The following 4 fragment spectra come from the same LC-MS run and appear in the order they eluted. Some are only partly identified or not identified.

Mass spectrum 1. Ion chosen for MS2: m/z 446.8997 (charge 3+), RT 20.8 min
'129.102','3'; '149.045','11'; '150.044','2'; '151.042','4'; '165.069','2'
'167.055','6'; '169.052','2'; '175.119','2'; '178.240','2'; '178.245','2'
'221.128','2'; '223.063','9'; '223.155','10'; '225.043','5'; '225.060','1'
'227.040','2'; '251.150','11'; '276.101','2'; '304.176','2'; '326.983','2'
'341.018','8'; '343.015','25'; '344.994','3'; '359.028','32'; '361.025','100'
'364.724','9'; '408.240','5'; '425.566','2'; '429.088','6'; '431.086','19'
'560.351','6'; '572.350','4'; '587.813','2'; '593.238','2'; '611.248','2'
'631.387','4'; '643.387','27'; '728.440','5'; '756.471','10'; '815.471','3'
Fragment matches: y1 = 175.119; b2 = 276.101; y7^2 = 364.724; y8^2 = 408.240; p-64^3 = 425.566; y5 = 560.351; y11-17^2 = 587.813; b5-18 = 593.238; b5 = 611.248; y6 = 631.387; y7 = 728.440; y8 = 815.471
Suggested sequence: M(+15.99)QTFSPAGSKLR
Match confidence: probable, 90%
Modified residues: oxidation on M1 | Elemental formula: C57H95N17O18S | Backbone bonds with an ion: 6 of 11 | Residues whose order the peaks leave open: M1-Q2, T3-F4, G8-L11

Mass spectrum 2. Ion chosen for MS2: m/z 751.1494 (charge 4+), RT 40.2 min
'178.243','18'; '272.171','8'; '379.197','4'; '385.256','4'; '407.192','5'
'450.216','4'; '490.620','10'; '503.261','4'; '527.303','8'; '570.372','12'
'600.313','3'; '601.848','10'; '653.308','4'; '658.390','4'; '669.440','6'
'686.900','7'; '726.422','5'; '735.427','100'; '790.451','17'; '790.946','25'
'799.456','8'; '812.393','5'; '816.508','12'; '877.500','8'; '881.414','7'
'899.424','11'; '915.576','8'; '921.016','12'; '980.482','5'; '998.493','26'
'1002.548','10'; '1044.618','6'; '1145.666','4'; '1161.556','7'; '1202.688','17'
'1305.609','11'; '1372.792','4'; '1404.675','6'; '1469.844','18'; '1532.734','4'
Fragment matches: y2 = 272.171; y3 = 385.256; internal-PPPD = 407.192; b9^2 = 450.216; y14^3 = 490.620; b5 = 503.261; y5 = 570.372; b6 = 600.313; y11^2 = 601.848; b13^2 = 653.308; y12^2 = 658.390; y6 = 669.440; y13^2 = 686.900; y14-18^2 = 726.422; y14^2 = 735.427; y15-18^2 = 790.451; y15-17^2 = 790.946; y15^2 = 799.456; b8 = 812.393; y7 = 816.508; y17^2 = 877.500; b9-18 = 881.414; b9 = 899.424; y8 = 915.576; y18^2 = 921.016; b10-18 = 980.482; b10 = 998.493; y19^2 = 1002.548; y9 = 1044.618; y10 = 1145.666; b11 = 1161.556; y11 = 1202.688; b13 = 1305.609; y13 = 1372.792; b14 = 1404.675; y14 = 1469.844; b15 = 1532.734
Suggested sequence: KYGGPPPDSVYSGVQPGIGTEVFVGKIPR
Match confidence: secure, 99%
Modified residues: none | Elemental formula: C138H213N35O40 | Backbone bonds with an ion: 21 of 28 | Residues whose order the peaks leave open: K1-P5, P7-D8, G25-K26, P28-R29

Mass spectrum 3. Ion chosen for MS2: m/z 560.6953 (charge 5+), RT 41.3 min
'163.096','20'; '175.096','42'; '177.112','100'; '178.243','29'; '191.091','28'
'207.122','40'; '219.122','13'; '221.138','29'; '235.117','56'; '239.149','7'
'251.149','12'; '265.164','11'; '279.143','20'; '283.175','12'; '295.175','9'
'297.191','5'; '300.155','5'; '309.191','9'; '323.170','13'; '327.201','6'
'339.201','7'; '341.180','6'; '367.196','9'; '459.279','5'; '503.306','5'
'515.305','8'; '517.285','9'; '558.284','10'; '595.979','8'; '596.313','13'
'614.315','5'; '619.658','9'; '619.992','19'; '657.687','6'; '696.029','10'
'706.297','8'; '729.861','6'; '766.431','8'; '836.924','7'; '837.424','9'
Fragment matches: y14^3 = 558.284; y15^3 = 595.979; y15^3 M+1 = 596.313; y10^2 = 614.315; y16^3 = 619.658; y16^3 M+1 = 619.992; y6 = 766.431; y14^2 = 836.924; y14^2 M+1 = 837.424
Suggested sequence: MNSVVALDLAISKETDAFQPHKQTR
Match confidence: uncertain, 60%

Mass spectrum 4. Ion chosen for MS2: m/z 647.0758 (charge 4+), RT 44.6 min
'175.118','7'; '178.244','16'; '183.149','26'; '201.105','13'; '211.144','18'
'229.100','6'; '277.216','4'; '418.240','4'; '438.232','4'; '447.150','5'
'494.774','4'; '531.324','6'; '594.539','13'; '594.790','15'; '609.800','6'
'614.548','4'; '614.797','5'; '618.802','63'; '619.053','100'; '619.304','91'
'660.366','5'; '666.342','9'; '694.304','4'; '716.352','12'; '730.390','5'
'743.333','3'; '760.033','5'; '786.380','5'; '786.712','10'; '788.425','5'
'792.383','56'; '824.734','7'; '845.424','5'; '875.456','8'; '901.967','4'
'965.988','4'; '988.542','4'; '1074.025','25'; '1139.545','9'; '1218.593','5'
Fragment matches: y1 = 175.118; a2 = 183.149; internal-PM-28 = 201.105; b2 = 211.144; internal-PM = 229.100; y3 = 418.240; y7^2 = 438.232; y8^2 = 494.774; y4 = 531.324; y20^4 = 594.539; y20^4 M+1 = 594.790; y10^2 = 609.800; b11-18^2 = 618.802; b11-18^2 M+1 = 619.304; y5 = 660.366; y11^2 = 666.342; y18^3 = 716.352; y12^2 = 730.390; y19^3 = 760.033; y6 = 788.425; y20^3 = 792.383; y21^3 = 824.734; y7 = 875.456; y16^2 = 965.988; y8 = 988.542; y18^2 = 1074.025; y19^2 = 1139.545; y10 = 1218.593
Suggested sequence: LPPMSEELNDKIDDLSQEIKDR
Match confidence: secure, 99%
Modified residues: none | Elemental formula: C109H181N29O41S | Backbone bonds with an ion: 15 of 21 | Residues whose order the peaks leave open: S5-E6, E7-D10, K20-D21

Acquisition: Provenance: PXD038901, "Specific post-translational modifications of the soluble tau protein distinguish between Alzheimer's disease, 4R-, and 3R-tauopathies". The origin of the sample is Homo sapiens. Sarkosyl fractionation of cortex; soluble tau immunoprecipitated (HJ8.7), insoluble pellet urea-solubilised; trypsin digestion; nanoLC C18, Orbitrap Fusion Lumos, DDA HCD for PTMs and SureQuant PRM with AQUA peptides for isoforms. Conditions of this sample: material: post mortem brain cortex. Proteins were digested with trypsin. MS/MS on Orbitrap Fusion Lumos, fragmentation by HCD.